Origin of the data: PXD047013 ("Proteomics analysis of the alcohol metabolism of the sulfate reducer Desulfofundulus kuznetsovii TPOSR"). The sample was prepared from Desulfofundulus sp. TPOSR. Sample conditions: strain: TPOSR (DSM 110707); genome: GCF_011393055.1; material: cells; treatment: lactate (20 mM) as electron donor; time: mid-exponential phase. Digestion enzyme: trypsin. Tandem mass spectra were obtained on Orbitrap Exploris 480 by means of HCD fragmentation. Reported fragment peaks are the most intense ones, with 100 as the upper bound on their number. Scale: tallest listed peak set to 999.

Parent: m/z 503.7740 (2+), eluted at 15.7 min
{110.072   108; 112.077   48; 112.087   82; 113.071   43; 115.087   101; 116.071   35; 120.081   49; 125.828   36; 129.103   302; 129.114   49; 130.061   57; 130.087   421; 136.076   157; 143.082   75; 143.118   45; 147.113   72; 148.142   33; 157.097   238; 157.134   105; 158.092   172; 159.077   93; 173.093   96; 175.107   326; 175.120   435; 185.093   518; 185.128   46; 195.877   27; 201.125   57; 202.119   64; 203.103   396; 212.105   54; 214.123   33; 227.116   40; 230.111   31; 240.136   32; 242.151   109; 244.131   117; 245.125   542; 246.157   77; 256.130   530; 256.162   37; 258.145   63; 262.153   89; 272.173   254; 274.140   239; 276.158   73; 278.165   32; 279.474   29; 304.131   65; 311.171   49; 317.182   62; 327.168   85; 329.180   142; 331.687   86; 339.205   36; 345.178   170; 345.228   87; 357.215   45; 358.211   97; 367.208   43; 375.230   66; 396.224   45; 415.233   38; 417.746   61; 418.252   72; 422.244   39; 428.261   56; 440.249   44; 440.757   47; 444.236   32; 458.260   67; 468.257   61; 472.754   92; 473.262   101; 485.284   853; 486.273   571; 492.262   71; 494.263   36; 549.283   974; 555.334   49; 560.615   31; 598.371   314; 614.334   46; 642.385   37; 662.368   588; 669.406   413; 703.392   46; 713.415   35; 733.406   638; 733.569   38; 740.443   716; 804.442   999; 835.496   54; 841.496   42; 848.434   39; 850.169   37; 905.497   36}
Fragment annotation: 175.12 (y1); 345.23 (y3); 492.26 (y4); 549.28 (y5); 662.37 (y6); 331.69 (y6++); 733.41 (y7); 367.21 (y7++); 804.44 (y8); 905.50 (y9); 203.10 (b2); 274.14 (b3); 345.18 (b4); 458.26 (b5); 158.09 (y1-NH3); 428.26 (y4-CH4SO); 485.28 (y5-CH4SO); 598.37 (y6-CH4SO); 669.41 (y7-CH4SO); 740.44 (y8-CH4SO); 841.50 (y9-CH4SO); 185.09 (b2-H2O); 256.13 (b3-H2O); 327.17 (b4-H2O); 440.25 (b5-H2O); 175.11 (a2); 317.18 (a4); 115.09 (int. AA-CO); 143.08 (int. AA); 157.13 (int. AL-CO); 173.09 (int. TA); 185.13 (int. AL); 242.15 (int. ALG); 244.13 (int. TAA); 357.22 (int. TAAL); 112.09 (imm(R-NH3)); 129.11 (imm(R))
Assignment: TTAALGM[Oxidation]GLR
Estimated probability: 0.99
Calculated mass: 1005.5277 Da
Mass error: +5.7 ppm
Backbone bonds with an ion: 8 of 9
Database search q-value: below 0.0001
Order not shown by the fragments: G8-L9